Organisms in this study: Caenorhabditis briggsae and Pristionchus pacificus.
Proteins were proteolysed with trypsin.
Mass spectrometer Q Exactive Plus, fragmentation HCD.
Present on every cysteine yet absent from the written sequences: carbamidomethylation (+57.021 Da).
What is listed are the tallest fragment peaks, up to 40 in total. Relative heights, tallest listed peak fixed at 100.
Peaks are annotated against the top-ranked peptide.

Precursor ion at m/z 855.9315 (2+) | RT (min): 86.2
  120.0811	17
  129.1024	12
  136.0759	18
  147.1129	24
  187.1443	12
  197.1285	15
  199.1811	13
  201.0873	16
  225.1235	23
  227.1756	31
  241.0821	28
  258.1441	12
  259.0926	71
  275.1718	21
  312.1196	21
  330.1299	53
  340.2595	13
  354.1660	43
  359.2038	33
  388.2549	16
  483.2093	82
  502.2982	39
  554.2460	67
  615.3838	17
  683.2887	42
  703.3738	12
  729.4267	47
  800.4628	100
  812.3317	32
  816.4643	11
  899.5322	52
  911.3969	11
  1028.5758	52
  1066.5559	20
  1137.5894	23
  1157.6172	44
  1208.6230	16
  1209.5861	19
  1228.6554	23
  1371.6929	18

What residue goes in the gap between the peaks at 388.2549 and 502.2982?
The gap is 114.0433, which matches asparagine (N), residue mass 114.0429.

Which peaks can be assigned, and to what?
147.1129	y1
275.1718	y2
388.2549	y3
502.2982	y4
615.3838	y5
729.4267	y6
800.4628	y7
899.5322	y8
1028.5758	y9
1157.6172	y10
1228.6554	y11
225.1235	b2
354.1660	b3
483.2093	b4
554.2460	b5
683.2887	b6
812.3317	b7
911.3969	b8
129.1024	y1-H2O
258.1441	y2-NH3
197.1285	a2
201.0873	int(EA)
241.0821	int(EE-H2O)
259.0926	int(EE)
312.1196	int(EEA-H2O)
330.1299	int(EEA)

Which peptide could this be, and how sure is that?
(-17.03)-QIEEAEEVANLNLQK
Probability correct: 99%

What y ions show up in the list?
y1, y2, y3, y4, y5, y6, y7, y8, y9, y10 and y11.